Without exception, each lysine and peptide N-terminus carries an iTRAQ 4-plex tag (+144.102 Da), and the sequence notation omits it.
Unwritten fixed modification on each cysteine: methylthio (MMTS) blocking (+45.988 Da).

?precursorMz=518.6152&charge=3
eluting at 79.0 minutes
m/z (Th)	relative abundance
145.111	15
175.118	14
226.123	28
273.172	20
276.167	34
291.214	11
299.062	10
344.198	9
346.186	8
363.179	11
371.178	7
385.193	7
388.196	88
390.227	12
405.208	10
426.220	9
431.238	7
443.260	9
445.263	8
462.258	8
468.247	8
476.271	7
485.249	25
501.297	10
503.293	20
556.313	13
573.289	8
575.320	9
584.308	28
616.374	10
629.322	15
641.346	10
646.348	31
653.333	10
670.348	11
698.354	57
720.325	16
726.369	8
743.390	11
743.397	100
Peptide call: QDPVNIPQIETR, probability 99%
Modifications: only the fixed ones; Precursor mass error: -6.0 ppm; Explained intensity: 62%; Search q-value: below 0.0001; Protein match: Pyridine nucleotide-disulfide oxidoreductase (DN052_12750, A0A2W1KCZ1); Residues: 338-349; Organism: Acidithiobacillus ferrooxidans; Stretches of unproven order: Q8-I9
Peaks accounted for:
- y6, 743.40
- b2, 388.20
- b5, 698.35
- y2, 276.17
- y5, 646.35
- b4, 584.31
- b3, 485.25
- b1, 273.17
- y5-NH3, 629.32
- y1, 175.12
- y11(2+), 641.35
- y3, 405.21
- y10-NH3(2+), 575.32
- internal PQIE, 468.25
- y6-NH3, 726.37

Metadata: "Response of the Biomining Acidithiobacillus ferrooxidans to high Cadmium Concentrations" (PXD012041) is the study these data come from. The sample material stems from Acidithiobacillus ferrooxidans ATCC 53993. Conditions of this sample: strain: ATCC 53993; material: cells; itraq mix: control (114), adapted to 100 mM CdSO4 (115), 60 min shock in 75 mM CdSO4 (116). The peptides come from proteins digested with trypsin. The peptides were measured on TripleTOF 5600.